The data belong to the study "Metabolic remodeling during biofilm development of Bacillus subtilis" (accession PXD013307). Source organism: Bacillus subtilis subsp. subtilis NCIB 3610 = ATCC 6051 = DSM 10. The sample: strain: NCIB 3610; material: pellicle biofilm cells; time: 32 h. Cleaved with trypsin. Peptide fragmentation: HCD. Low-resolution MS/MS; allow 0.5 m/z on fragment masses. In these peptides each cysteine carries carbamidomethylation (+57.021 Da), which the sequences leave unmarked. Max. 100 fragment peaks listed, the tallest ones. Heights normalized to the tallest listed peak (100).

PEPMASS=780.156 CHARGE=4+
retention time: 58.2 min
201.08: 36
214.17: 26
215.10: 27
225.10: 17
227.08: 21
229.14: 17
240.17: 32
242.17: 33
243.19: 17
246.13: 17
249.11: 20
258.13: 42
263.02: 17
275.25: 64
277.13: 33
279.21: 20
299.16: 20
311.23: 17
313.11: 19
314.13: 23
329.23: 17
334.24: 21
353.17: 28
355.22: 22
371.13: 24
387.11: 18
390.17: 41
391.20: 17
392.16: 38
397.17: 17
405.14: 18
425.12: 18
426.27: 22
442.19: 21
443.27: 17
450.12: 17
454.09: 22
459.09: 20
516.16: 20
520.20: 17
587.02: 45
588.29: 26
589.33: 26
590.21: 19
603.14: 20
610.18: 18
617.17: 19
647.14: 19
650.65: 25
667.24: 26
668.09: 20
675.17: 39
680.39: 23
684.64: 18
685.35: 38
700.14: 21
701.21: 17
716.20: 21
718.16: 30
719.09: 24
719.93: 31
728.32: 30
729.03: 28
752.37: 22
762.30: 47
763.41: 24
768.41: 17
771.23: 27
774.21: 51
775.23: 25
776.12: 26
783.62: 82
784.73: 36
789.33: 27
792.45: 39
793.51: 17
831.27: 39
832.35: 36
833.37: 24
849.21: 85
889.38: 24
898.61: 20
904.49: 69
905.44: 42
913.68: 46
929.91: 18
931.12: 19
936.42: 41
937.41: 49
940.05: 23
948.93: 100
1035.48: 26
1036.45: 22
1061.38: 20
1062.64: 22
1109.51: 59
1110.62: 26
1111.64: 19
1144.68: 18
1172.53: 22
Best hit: ALEQFELYDLAQIQSPVHVFNGLDDKK, probability 98%
Modified residues: none | Chemical formula: C142H217N35O44 | Matched intensity: 30% | Backbone bonds with an ion: 18 of 26 | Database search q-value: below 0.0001 | Organism: Bacillus subtilis | Precursor neutral mass: 3116.595 Da | Order not shown by the fragments: A1-E3, A11-Q12, S15-V17, G22-D24
Assigned peaks:
| m/z | ion |
|---|---|
| 275.25 | y2 |
| 390.17 | y3 |
| 675.17 | y6 |
| 789.33 | y7 |
| 936.42 | y8 |
| 1035.48 | y9 |
| 1172.53 | y10 |
| 587.02 | y10 2+ |
| 728.32 | y13 2+ |
| 792.45 | y14 2+ |
| 849.21 | y15 2+ |
| 948.93 | y17 2+ |
| 1062.64 | y19 2+ |
| 314.13 | b3 |
| 442.19 | b4 |
| 589.33 | b5 |
| 718.16 | b6 |
| 831.27 | b7 |
| 1109.51 | b9 |
| 425.12 | b4-NH3 |
| 1036.45 | y9 iso1 |
| 1110.62 | b9 iso1 |